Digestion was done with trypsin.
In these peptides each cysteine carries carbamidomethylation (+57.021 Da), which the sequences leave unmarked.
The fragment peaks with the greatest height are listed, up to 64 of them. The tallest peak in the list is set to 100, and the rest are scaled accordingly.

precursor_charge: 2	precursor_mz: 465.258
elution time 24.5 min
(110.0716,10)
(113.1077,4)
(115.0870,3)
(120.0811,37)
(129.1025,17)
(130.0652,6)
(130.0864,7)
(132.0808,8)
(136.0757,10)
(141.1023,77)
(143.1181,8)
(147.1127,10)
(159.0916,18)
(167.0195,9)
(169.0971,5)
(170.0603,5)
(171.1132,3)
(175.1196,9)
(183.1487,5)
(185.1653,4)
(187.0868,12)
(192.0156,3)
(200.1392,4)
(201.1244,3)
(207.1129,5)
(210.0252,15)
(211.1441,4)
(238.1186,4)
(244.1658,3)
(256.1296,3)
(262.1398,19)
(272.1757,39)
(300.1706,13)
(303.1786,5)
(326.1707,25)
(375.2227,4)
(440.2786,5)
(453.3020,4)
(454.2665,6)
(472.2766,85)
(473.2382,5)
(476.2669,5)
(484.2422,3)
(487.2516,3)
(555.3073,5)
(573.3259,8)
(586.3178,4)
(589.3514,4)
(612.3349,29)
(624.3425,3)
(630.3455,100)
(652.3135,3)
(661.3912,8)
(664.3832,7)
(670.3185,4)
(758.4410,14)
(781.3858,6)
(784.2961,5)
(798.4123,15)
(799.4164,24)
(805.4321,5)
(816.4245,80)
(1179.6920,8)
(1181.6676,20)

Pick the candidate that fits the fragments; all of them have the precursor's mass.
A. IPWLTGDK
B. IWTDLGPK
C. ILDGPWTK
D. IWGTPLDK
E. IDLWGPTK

Option D. Series b and y, matched ions: 4 for A, 5 for B, 2 for C, 8 for D and 2 for E.

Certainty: near certain, 99%
Marked peaks: 147.1127 = y(1), 262.1398 = y(2), 375.2227 = y(3), 472.2766 = y(4), 573.3259 = y(5), 630.3455 = y(6), 816.4245 = y(7), 300.1706 = b(2), 129.1025 = y(1)-H2O, 130.0864 = y(1)-NH3, 454.2665 = y(4)-H2O, 612.3349 = y(6)-H2O, 798.4123 = y(7)-H2O, 272.1757 = a(2), 183.1487 = int(PL-CO), 211.1441 = int(PL), 238.1186 = int(GTP-H2O), 256.1296 = int(GTP), 326.1707 = int(PLD), 159.0916 = imm W